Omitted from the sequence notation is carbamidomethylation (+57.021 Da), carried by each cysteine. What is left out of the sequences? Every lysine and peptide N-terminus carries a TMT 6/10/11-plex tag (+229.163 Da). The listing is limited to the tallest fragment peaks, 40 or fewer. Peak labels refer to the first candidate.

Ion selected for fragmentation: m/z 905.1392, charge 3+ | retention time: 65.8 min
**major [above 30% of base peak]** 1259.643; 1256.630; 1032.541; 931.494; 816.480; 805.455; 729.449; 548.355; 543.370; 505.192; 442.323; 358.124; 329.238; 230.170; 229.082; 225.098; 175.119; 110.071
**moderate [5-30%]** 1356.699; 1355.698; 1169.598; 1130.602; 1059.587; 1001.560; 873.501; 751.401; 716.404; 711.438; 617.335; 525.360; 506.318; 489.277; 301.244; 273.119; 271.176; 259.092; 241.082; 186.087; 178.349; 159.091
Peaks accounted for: 175.119 y1 +R; 489.277 y4 +LSN; 617.335 y5 +Q; 716.404 y6 +V; 931.494 y8 +SQ; 1032.541 y9 +T; 1169.598 y10 +H; 1256.630 y11 +S; 1355.698 y12 +V; 329.238 b1 +V; 442.323 b2 +L; 543.370 b3 +T; 729.449 b4 +W; 816.480 b5 +S; 873.501 b6 +G; 1001.560 b7 +Q; 1130.602 b8 +E; 1259.643 b9 +E; 525.360 b3-H2O; 711.438 b4-H2O; 301.244 a1; 186.087 GQ internal; 225.098 SH internal; 241.082 EE-H2O internal; 259.092 EE internal; 273.119 SGQ internal; 110.071 immonium H; 159.091 immonium W; 230.170 whole tag; 1356.699 y12 iso1
Best candidate: VLTWSGQEEVVSHTSQVQLSNR (firm)
PTMs: only the fixed ones | Calculated mass: 2712.4034 Da | Bond coverage: 18 of 21 | Protein match: Ubiquitin-conjugating enzyme E2 variant 3 (UEVLD, Q8IX04) | Observed mass: 2712.396 Da | Residues whose order the peaks leave open: S15-Q16, L19-N21

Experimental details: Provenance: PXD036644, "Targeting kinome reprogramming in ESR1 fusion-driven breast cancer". The study covers Homo sapiens and Mus musculus. Recorded for this sample: material: patient-derived xenograft tumor; clinical group: ER-positive breast cancer; fraction: 05. The peptides result from digestion with trypsin. Instrument = LTQ Orbitrap; fragmentation = HCD.